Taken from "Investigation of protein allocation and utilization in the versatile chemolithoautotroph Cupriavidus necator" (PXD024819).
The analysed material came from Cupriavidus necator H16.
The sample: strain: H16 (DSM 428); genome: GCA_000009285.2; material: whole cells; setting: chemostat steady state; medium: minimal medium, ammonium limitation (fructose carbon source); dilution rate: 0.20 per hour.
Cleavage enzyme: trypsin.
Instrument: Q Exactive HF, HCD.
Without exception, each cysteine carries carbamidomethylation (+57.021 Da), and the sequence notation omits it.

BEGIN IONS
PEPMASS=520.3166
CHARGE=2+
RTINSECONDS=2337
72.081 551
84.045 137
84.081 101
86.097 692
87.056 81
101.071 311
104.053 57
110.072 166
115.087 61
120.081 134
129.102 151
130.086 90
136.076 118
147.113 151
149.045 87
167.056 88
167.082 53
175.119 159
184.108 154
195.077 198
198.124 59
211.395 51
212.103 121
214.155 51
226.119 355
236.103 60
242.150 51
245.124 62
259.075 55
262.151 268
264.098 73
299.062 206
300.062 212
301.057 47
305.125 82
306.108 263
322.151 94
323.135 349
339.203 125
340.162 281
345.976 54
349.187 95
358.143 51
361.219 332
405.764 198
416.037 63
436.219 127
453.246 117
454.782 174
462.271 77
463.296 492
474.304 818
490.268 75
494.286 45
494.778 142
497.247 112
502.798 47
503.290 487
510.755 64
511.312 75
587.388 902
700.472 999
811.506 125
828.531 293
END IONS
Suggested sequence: NPQLILVSR 65% / NPQLLLVSR 35%
The sequence fits with Ile and with Leu.
Annotation, assuming the first: 72.081 is Imm-V, 84.045 is Imm-Q-NH3, 86.097 is Imm-L/I, 87.056 is a1, 101.071 is Imm-Q, 175.119 is y1, 184.108 is a2, 195.077 is b2-NH3, 198.124 is internal-PQ-CO, 212.103 is b2, 214.155 is internal-QL-CO, 226.119 is internal-PQ, 242.150 is internal-QL, 245.124 is y2-NH3, 262.151 is y2, 322.151 is b3-H2O, 323.135 is b3-NH3, 339.203 is internal-PQL, 340.162 is b3, 361.219 is y3, 405.764 is y7-H2O++, 436.219 is b4-NH3, 453.246 is b4, 454.782 is y8-NH3++, 463.296 is y8++, 474.304 is y4, 511.312 is precursor-H2O++, 587.388 is y5, 700.472 is y6, 811.506 is y7-NH3, 828.531 is y7